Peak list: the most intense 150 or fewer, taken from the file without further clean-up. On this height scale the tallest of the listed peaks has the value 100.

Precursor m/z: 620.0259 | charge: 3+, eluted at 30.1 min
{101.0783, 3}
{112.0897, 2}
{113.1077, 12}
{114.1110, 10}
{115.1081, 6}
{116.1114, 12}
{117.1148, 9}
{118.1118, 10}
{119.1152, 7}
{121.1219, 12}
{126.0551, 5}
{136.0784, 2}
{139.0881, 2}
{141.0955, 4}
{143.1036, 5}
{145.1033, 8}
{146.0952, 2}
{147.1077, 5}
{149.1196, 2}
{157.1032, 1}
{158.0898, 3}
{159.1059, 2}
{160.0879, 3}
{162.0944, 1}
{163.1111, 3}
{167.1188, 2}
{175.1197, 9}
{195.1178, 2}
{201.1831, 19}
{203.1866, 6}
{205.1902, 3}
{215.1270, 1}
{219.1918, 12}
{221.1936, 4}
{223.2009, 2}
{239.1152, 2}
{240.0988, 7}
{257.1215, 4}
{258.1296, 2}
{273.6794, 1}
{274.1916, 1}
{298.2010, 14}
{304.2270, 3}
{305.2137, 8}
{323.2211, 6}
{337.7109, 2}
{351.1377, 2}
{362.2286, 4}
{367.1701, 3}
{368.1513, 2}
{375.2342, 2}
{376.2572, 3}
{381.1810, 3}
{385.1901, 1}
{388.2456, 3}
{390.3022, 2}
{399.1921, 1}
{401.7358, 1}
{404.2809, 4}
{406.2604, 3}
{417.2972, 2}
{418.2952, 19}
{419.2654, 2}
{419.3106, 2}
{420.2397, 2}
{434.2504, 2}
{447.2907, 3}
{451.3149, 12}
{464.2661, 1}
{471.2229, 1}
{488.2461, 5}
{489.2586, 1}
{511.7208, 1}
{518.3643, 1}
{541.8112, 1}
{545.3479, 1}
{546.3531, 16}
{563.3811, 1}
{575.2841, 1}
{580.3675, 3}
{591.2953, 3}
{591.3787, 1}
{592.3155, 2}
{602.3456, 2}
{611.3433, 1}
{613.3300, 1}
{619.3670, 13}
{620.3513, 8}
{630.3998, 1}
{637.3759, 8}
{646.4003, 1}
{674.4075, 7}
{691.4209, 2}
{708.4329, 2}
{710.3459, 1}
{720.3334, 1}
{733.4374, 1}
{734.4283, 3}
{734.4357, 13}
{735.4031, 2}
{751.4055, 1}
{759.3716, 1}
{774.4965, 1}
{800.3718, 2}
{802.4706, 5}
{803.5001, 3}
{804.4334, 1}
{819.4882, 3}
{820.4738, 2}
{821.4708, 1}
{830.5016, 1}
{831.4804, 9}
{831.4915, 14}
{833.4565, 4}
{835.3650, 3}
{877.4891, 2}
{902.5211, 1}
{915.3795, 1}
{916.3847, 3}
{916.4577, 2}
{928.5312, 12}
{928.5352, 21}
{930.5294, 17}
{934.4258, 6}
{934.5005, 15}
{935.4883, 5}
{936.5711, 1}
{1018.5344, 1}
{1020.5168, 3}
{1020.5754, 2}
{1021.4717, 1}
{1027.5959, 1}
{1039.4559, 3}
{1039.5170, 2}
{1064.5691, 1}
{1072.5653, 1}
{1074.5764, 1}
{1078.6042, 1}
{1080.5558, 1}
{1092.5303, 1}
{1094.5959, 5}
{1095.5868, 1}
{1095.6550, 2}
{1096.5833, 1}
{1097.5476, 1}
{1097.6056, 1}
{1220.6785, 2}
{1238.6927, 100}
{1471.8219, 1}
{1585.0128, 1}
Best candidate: (+304.21)-IQQQQPPPGEK(+304.21)
Confidence: 99%
Mods: an iTRAQ 8-plex tag on the N-terminus and an iTRAQ 8-plex tag on K11
Calculated mass: 1857.0570 Da
Error: -0.6 ppm
Backbone bonds with an ion: 10 of 10
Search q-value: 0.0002
Organism: Homo sapiens
Neutral mass: 1857.056 Da
Residues the ladder does not order: none
Fragment matches: 113.1077: reporter ion; 114.1110: reporter ion; 115.1081: reporter ion; 116.1114: reporter ion; 117.1148: reporter ion; 118.1118: reporter ion; 119.1152: reporter ion; 121.1219: reporter ion; 305.2137: intact tag; 390.3022: a1; 418.2952: b1; 451.3149: y1; 518.3643: a2; 546.3531: b2; 580.3675: y2; 619.3670: y3-H2O; 637.3759: y3; 674.4075: b3; 734.4357: y4; 802.4706: b4; 831.4915: y5; 928.5352: y6; 930.5294: b5; 1027.5959: b6

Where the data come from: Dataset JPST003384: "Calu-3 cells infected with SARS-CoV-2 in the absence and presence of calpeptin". Taxon: Homo sapiens. The sample: strain: Calu-3; material: cells. The peptides come from proteins digested with trypsin. Spectrometer: TripleTOF 5600.